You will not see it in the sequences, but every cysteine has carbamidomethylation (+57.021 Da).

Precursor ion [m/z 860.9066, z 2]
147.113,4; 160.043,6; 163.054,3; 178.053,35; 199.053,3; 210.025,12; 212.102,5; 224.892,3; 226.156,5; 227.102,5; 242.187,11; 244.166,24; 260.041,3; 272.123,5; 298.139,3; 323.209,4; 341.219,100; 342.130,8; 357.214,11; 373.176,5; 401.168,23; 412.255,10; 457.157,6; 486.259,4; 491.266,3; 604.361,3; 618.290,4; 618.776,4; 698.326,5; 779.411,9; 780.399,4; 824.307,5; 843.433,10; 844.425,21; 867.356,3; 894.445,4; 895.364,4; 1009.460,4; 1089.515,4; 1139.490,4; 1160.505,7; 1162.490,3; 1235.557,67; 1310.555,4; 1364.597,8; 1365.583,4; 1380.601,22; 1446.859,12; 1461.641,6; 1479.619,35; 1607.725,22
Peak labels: {"y1": 147.113, "y2-H2O": 226.156, "internal EP": 227.102, "b2": 242.187, "y2": 244.166, "y3-H2O": 323.209, "y3": 341.219, "internal DEP": 342.130, "b3": 357.214, "internal KDE": 373.176, "y4": 412.255, "internal PEDD": 457.157, "b4": 486.259, "y11++": 618.290, "y7": 779.411, "y8": 894.445, "y9": 1009.460, "b10": 1162.490, "y11": 1235.557, "y12": 1364.597, "b12": 1380.601, "y13-H2O": 1461.641, "y13": 1479.619, "y14": 1607.725}
Peptide candidates:
1) IKDEPEDDGYFAPPK, 99%
Molecular formula: C78H113N17O27; Mass error: -0.3 ppm; Share of listed intensity explained: 66%; Backbone bonds with an ion: 12 of 14; Protein match: DNA topoisomerase 1 (Top1, Q04750); Location: 118-132; Taxon: Mus musculus; Stretches of unproven order: P5-E6, G9-Y10

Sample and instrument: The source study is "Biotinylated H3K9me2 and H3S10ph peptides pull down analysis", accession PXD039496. The sample was obtained from Mus musculus. Mouse spermatogonial stem cells were differentiated in vitro for 48 h by co-culture with testicular somatic cells, and lysates were used for pull-down with biotinylated histone H3 peptides. Unmodified H3, H3K9me2 and H3S10ph peptide baits (three replicates each) were compared to identify modification-specific binding proteins. The sample: strain: EGFP-SSC cell line; material: spermatogonial stem cell lysate; treatment: H3S10ph peptide bait; time: 48 h differentiation co-culture; extract: biotin-streptavidin peptide pull-down, on-bead digest. Digestion: trypsin. MS used: Orbitrap Fusion Lumos. Fragments with a clear isotope pattern were recalculated as singly charged ions.